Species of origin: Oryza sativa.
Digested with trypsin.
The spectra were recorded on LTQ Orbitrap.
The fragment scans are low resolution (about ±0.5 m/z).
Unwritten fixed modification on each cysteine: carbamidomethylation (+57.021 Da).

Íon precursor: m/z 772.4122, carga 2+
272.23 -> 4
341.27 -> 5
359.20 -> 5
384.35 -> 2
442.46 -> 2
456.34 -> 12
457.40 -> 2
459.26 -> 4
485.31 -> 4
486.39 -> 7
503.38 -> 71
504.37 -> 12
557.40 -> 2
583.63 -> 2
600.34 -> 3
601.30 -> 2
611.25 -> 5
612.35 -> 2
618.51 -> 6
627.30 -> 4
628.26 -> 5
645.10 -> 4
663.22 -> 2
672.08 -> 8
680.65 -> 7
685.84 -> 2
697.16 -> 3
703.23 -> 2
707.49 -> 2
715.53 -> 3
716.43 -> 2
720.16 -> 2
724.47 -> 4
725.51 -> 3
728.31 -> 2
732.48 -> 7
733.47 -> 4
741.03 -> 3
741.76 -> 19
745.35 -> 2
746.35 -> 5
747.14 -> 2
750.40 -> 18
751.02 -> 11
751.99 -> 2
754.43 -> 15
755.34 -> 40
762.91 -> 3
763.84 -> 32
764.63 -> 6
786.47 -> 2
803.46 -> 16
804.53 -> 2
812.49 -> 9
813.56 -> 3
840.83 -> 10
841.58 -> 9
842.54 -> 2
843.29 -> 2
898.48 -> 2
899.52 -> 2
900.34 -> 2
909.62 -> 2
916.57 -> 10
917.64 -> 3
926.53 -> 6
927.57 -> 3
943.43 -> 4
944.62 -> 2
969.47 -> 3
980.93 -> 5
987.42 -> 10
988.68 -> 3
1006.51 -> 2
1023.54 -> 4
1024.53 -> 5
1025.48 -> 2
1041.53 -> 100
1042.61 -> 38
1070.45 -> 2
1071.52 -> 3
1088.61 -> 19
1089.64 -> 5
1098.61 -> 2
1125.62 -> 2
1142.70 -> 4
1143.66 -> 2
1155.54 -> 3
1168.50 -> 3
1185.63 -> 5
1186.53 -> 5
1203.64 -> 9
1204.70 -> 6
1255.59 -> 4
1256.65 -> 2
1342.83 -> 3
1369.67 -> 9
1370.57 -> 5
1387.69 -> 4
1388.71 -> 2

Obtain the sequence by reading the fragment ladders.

Since the precursor at m/z 772.4122 has charge 2+, its neutral mass is 1542.810 Da.

Beginning at water plus a proton (19.018), read the y ions from the C-terminus:
y 503.38: +484.36 = an unresolved gap
y 618.51: +115.13 = D
y 732.48: +113.97 = N
y 803.46: +70.98 = A
y 916.57: +113.11 = L/I
y 987.42: +70.85 = A
y 1088.61: +101.19 = T
y 1203.64: +115.03 = D
Beyond the last y ion, up to the whole peptide (MH+): 340.18 = an unresolved gap

Series: b; read from: N-terminus; start: a proton (1.007):
b 341.27: +340.26 = an unresolved gap
b 456.34: +115.07 = D
b 557.40: +101.06 = T
b 812.49: +255.09 = possibly R + V (order not shown)
b 926.53: +114.04 = N
b 1041.53: +115.00 = D
b 1142.70: +101.17 = T
b 1369.67: +226.97 = possibly A + R, or K/Q + V, or L/I + N (order not shown)
End of the b ladder to MH+ - H2O: 156.14 = R

Sequence with mass gaps: [340.26]DTALANDT[226.97]R. Read L as L or I.

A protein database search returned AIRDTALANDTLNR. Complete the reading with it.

The gap of 340.26 is AIR, calculated 340.222.
The gap of 226.97 is LN, calculated 227.127.
Total: 1542.811 Da calculated, 1542.810 Da from the precursor.

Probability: 0.99
Peak labels: b10 at 1041.53, y4 at 503.38, b10 isotope at 1042.61, parent-H2O++ at 763.84, y10 at 1088.61, y7 at 803.46, b4 at 456.34, y4 isotope at 504.37, y9 at 987.42, y8 at 916.57, y11 at 1203.64, b8 at 812.49, b13 at 1369.67, y4-NH3 at 486.39, y6 at 732.48, y11 isotope at 1204.70, b9 at 926.53, y5 at 618.51, b10-NH3 at 1024.53, b13 isotope at 1370.57, y10 isotope at 1089.64, y11-H2O at 1185.63, b3 at 341.27, y2-NH3 at 272.23, b11 at 1142.70, y6 isotope at 733.47, b10-H2O at 1023.54, b7-NH3 at 724.47, b9 isotope at 927.57, y8 isotope at 917.64, y9-H2O at 969.47, b8 isotope at 813.56, y3-H2O at 384.35, y7 isotope at 804.53, b11-NH3 at 1125.62, b4 isotope at 457.40, b5 at 557.40, b10-NH3 isotope at 1025.48, b11 isotope at 1143.66